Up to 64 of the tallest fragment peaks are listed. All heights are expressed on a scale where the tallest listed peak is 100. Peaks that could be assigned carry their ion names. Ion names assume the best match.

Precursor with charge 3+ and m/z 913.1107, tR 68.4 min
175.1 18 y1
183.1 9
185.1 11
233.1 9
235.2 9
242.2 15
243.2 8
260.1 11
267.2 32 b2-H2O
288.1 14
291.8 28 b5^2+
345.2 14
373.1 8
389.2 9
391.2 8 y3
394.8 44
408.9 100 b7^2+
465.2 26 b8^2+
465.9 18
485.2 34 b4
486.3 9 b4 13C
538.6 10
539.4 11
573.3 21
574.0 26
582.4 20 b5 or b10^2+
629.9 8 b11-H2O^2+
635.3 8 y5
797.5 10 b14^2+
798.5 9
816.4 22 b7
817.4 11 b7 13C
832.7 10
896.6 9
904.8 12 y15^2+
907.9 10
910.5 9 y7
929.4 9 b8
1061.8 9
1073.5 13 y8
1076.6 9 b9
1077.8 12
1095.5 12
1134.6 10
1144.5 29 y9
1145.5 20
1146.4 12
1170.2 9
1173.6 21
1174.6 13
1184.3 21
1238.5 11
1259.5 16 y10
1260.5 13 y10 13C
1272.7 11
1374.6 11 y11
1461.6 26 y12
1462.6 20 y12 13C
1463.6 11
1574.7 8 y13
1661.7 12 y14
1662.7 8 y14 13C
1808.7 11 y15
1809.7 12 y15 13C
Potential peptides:
* RQEAPPHIFSISDN(+0.98)AYQFMLTDR: 98%
Mods: deamidation on N14
Elemental formula: C121H181N33O38S
Theoretical neutral mass: 2736.2966 Da
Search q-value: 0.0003
Precursor neutral mass: 2736.310 Da

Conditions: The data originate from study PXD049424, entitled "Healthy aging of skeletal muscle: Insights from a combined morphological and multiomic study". Taxon: Homo sapiens. Recorded for this sample: material: skeletal muscle biopsy; clinical group: healthy (no neuromuscular disorder); extract: whole tissue protein lysate, tryptic digest. For digestion, trypsin was used. MS instrument: Orbitrap Fusion Lumos | fragmentation: HCD. Fragments were measured at unit resolution, so match them within 0.5 m/z.